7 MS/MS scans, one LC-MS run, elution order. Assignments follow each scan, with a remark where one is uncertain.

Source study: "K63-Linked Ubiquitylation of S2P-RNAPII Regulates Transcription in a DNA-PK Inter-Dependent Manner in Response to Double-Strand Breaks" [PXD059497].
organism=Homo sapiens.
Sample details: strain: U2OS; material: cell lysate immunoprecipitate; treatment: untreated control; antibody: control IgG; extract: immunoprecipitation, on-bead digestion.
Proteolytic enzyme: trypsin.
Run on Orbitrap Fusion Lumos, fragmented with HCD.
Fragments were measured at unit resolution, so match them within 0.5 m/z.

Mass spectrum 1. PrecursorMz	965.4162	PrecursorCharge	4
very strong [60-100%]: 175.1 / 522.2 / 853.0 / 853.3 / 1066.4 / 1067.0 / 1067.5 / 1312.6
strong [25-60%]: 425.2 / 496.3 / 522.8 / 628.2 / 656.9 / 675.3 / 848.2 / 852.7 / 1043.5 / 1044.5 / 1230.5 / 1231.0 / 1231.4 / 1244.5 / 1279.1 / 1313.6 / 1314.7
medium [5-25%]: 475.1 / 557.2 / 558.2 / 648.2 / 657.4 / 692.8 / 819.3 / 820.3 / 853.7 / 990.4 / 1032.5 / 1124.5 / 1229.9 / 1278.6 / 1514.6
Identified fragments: 175.1 y1+; 475.1 b6+; 522.2 y9++; 628.2 y11++; 656.9 y12++; 675.3 b8+; 848.2 y16++; 853.0 y25+++; 1043.5 y9+; 1044.5 y9+ 13C; 1067.0 y21++; 1124.5 y22++; 1230.5 y24++; 1279.1 y25++; 1312.6 y12+; 1313.6 y12+ 13C
Ranked matches: {"GGGGDMAEPSEAGDAPPDDGPPGELGPDGPDGPEEKGRDR picked at isotope +1": "90%"}
PTMs: none
Backbone bonds with an ion: 11 of 39
Source protein: U1 small nuclear ribonucleoprotein 70 kDa (SNRNP70, P08621)
Species: Homo sapiens

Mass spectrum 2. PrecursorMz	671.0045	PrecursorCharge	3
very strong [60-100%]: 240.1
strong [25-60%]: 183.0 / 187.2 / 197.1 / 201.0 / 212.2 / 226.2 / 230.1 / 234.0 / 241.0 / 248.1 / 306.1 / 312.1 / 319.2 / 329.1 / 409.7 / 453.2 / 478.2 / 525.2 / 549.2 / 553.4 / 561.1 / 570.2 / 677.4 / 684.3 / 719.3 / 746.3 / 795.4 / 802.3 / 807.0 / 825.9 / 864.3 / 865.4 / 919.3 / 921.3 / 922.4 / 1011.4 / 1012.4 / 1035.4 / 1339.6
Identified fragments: 187.2 a2+; 248.1 y2+; 319.2 y3+; 453.2 b4-H2O+; 570.2 y10++; 684.3 y6+; 802.3 b14-NH3++ or b14-H2O++; 1011.4 y9+; 1339.6 y12+
Ranked matches: {"LTQQEAAEKAQQMYAATK picked at isotope +1": "90%"}
PTMs: none
Backbone bonds with an ion: 6 of 17
Source protein: DNA polymerase subunit gamma-1 (POLG, P54098)
Species: Homo sapiens

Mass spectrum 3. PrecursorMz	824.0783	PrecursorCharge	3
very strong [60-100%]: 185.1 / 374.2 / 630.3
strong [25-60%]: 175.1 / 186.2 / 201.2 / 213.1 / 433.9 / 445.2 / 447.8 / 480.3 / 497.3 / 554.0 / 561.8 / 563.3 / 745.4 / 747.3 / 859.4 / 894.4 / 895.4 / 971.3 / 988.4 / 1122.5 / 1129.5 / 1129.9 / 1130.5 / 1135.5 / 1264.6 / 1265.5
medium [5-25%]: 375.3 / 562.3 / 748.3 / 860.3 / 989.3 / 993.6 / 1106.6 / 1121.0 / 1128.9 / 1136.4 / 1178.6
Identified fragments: 175.1 y1+; 185.1 a2+; 213.1 b2+; 374.2 y4+; 375.3 y4+ 13C; 445.2 y5+; 480.3 b9++; 554.0 b10++; 630.3 y7+; 745.4 y8+; 859.4 y9+; 860.3 y9+ 13C; 988.4 y10+; 989.3 y10+ 13C; 1106.6 b10+; 1129.5 y21++; 1135.5 y11+; 1136.4 y11+ 13C; 1178.6 y22++; 1264.6 y12+; 1265.5 y12+ 13C
Ranked matches: {"LVPGRHDIAFVEFENDGQAGAAR picked at isotope +1": "80%"}

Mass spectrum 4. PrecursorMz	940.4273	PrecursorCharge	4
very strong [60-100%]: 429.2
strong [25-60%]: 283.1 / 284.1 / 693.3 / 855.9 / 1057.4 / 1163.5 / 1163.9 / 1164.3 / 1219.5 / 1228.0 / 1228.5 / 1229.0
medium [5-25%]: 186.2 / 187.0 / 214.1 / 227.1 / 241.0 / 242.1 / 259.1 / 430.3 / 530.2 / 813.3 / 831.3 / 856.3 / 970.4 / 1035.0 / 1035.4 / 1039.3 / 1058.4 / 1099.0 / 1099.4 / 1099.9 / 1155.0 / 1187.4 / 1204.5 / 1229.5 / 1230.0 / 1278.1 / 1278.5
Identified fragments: 214.1 a2+; 242.1 b2+; 429.2 y4+; 430.3 y4+ 13C; 530.2 y5+; 693.3 y6+; 813.3 b9-H2O+; 831.3 b9+; 855.9 y16++; 970.4 y18++ or y26-H2O+++; 1035.0 y19++; 1039.3 b11-H2O+; 1057.4 b11+; 1058.4 b11+ 13C; 1099.4 y20++; 1155.0 y21-NH3++ or y21-H2O++; 1163.5 y21++; 1187.4 b12-NH3+; 1228.5 y22++; 1229.0 b23-H2O++
Ranked matches: {"QLGDSSGEGPEFVEEEEEVALRSDSEGSDYTPGKK picked at isotope +1": "90%"}
PTMs: none
Backbone bonds with an ion: 11 of 34
Source protein: Chromodomain-helicase-DNA-binding protein 4 (CHD4, Q14839)
Species: Homo sapiens

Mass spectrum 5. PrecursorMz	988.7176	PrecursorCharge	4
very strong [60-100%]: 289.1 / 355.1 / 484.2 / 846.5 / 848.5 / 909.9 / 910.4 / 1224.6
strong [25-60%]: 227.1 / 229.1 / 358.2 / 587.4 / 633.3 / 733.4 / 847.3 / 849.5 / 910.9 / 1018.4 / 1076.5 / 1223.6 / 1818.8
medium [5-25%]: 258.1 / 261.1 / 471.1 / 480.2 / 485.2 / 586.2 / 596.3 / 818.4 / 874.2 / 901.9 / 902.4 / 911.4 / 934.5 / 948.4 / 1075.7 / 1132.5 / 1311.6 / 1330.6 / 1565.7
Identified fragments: 289.1 y2+; 633.3 y5+; 733.4 b7+; 818.4 a8+; 846.5 b8+; 847.3 b8+ 13C; 848.5 y7+; 849.5 y7+ 13C; 874.2 y23+++; 909.9 y16++; 1018.4 y18++; 1075.7 y19++; 1076.5 y9+; 1132.5 y20++; 1223.6 y10+; 1311.6 b12-H2O+; 1565.7 y13+; 1818.8 y16+
Ranked matches: {"KSGDMTLIPEQEPMEIDSEPGVENVFEVSKTQDNR picked at isotope +3": "75%", "KSGDMTLIPEQ[Deamidated]EPMEIDSEPGVENVFEVSKTQDNR picked at isotope +2": "10%"}
A deamidated peptide is hard to tell from a heavier isotope of the unmodified one.
Source protein: Biorientation of chromosomes in cell division protein 1-like 1 (BOD1L1, Q8NFC6)
Species: Homo sapiens

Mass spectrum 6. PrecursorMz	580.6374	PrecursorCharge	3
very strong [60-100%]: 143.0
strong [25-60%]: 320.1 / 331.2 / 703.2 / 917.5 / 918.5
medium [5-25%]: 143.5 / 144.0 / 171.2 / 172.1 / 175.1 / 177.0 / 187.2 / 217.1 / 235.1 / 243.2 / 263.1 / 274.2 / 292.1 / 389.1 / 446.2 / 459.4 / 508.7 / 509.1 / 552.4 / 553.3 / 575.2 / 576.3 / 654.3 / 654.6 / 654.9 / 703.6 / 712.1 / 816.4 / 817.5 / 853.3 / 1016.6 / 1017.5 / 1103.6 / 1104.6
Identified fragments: 143.0 a2+; 171.2 b2+; 175.1 y1+; 217.1 b4++; 274.2 y2+; 331.2 y3+; 446.2 y4+; 459.4 y8++; 508.7 y9++; 552.4 y10++; 575.2 y5+; 576.3 y5+ 13C; 654.3 y12++; 703.2 y6+; 712.1 y13++; 816.4 y7+; 917.5 y8+; 918.5 y8+ 13C; 1016.6 y9+; 1017.5 y9+ 13C; 1103.6 y10+; 1104.6 y10+ 13C
Ranked matches: {"GIFN[Deamidated]GFSVTLKEDGVR": "90%"}
PTMs: deamidation on N4
Backbone bonds with an ion: 13 of 15
Source protein: Solute carrier family 25 member 3 (SLC25A3, Q00325)
Species: Homo sapiens

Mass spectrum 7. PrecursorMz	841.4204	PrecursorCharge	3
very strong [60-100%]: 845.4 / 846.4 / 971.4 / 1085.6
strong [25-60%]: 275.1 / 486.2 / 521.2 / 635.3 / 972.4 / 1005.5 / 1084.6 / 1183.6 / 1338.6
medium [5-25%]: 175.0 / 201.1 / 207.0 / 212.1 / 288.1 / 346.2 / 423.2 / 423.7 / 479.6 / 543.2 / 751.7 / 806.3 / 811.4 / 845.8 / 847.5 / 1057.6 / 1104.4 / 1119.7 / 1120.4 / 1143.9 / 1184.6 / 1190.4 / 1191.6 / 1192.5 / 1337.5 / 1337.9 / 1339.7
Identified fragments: 175.0 y1+; 201.1 a2+; 212.1 b2-NH3+; 346.2 y3-NH3+; 423.2 y8++; 486.2 b4+; 521.2 y5+; 635.3 y6+; 845.4 y8+; 971.4 b8+; 972.4 b8+ 13C; 1005.5 y9+; 1084.6 b9+; 1119.7 y10+; 1183.6 b10+; 1184.6 b10+ 13C; 1190.4 y11+; 1337.5 y12+
Ranked matches: {"NNRTWVAELVFANC[Carbamidomethyl]PLNGTSTR picked at isotope +2": "98%"}
PTMs: carbamidomethylation on C14
Backbone bonds with an ion: 11 of 21
Source protein: Mediator of RNA polymerase II transcription subunit 14 (MED14, O60244)
Species: Homo sapiens